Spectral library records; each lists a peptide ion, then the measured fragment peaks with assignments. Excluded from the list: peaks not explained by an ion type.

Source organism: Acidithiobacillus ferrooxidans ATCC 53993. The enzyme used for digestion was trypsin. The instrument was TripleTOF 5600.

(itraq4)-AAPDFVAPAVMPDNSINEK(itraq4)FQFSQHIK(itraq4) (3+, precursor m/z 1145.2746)
169.096 12 internal AP
213.085 20 internal PD
216.148 37 b1
259.190 12 a2
268.165 24 internal VAP
287.184 49 b2
291.211 41 y1
360.156 32 internal PDF
459.224 22 internal PDFV
499.260 100 b4
530.258 23 internal PDFVA
541.349 33 y3
618.335 37 a5
646.327 91 b5
652.379 14 y4-NH3
717.406 11 y9-NH3²⁺
745.394 67 b6
756.449 28 y5
816.432 81 b7
903.519 16 y6
938.525 12 y13-H2O²⁺
984.535 13 b9
1014.553 11 y7-NH3
1031.580 14 y7
1178.626 29 y8
1450.860 18 y9
1579.909 15 y10
1676.914 12 y11-NH3
1693.917 21 y11
2202.124 12 y16-H2O
2351.199 23 y17
2618.373 48 y20
Posterior probability: 0.99

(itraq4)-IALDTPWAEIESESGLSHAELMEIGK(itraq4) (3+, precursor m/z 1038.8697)
110.073 23 H immonium
291.212 38 y1
314.167 18 internal AEI
348.237 43 y2
442.320 18 b3
461.323 30 y3
557.338 100 b4
586.327 26 y9²⁺
590.364 22 y4
640.376 24 b5-H2O
658.385 43 b5
721.397 32 y5
834.484 26 y6
963.517 43 y7
1012.541 21 b8
1034.558 36 y8
1141.600 44 b9
1171.597 21 y20-H2O²⁺
Posterior probability: 0.99

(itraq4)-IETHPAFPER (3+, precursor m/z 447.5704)
110.073 66 H immonium
120.080 22 F immonium
145.111 48 whole tag
175.119 37 y1
227.105 30 internal PE
258.197 22 b1
383.203 9 y3-H2O
384.189 77 y3-NH3
387.244 51 b2
401.212 63 y3
460.294 11 a3
470.272 68 b3-H2O
488.279 37 b3
531.265 19 y4-NH3
548.282 86 y4
607.342 13 b4-H2O
619.313 100 y5
625.343 31 b4
716.367 76 y6
940.516 2 b7
Posterior probability: 0.99